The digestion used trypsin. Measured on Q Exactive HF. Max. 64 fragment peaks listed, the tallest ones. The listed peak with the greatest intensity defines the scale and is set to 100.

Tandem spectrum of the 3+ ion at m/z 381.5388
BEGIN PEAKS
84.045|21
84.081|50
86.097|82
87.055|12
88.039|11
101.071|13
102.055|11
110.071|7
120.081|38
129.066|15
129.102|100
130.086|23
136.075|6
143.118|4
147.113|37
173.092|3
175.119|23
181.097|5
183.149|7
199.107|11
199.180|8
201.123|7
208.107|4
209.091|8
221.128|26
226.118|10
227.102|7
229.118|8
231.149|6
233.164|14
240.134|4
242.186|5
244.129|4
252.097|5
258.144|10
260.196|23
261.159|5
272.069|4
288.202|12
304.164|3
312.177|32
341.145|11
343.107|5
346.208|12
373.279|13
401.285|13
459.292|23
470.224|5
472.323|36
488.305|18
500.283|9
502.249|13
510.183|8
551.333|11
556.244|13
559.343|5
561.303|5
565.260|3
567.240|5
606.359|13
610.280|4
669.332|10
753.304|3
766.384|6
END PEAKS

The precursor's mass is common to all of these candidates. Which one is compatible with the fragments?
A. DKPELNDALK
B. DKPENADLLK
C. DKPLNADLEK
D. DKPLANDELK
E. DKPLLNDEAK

B, i.e. DKPENADLLK.

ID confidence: near certain
Assignments: {"84.045": "immonium E-H2O", "84.081": "immonium K-NH3", "86.097": "immonium L/I", "87.055": "immonium N", "88.039": "a1+", "102.055": "immonium E", "129.102": "y1-H2O+", "130.086": "y1-NH3+", "147.113": "y1+", "226.118": "b2-H2O+", "227.102": "b2-NH3+", "242.186": "y2-H2O+", "244.129": "b2+", "260.196": "y2+", "341.145": "int PEN", "373.279": "y3+", "470.224": "b4+", "488.305": "y4+", "559.343": "y5+", "567.240": "b5-NH3+", "753.304": "b7-NH3+"}